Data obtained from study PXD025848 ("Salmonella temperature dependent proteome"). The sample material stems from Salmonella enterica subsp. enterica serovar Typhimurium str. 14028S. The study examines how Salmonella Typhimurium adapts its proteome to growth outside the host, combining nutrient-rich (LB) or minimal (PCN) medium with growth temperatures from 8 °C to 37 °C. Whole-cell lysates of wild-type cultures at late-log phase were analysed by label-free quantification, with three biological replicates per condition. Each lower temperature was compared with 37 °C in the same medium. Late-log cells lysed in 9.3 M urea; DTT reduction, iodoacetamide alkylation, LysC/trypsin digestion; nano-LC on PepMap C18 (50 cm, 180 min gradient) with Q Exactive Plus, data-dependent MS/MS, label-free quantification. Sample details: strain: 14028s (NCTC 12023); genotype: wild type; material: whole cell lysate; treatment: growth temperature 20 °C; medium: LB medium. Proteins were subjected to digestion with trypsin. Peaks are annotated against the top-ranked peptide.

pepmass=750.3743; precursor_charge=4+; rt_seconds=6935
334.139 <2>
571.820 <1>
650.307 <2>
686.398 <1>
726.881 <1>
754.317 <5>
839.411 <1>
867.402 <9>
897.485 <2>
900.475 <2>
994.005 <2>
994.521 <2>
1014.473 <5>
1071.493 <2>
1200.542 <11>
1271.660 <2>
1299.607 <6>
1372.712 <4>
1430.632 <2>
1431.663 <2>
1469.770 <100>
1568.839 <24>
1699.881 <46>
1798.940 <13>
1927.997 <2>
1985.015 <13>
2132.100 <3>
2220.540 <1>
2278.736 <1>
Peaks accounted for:
  334.139 internal-FGE
  571.820 y10²⁺
  650.307 b11²⁺
  686.398 y6
  726.881 y13-NH3²⁺
  754.317 b6
  839.411 a7
  867.402 b7
  897.485 y8-NH3
  1014.473 b8
  1071.493 b9
  1200.542 b10
  1271.660 y11
  1299.607 b11
  1372.712 y12
  1430.632 b12
  1469.770 y13
  1568.839 y14
  1699.881 y15
  1798.940 y16
  1927.997 y17
  1985.015 y18
  2132.100 y19
Rank 1: LHNMEELFGEVMVPTEEVVEIRGGQR (strong)
Chemical formula: C129H208N36O42S2
Theoretical neutral mass: 2997.4688 Da
Precursor mass error: -0.2 ppm
Explained intensity: 96%
Observed mass: 2997.468 Da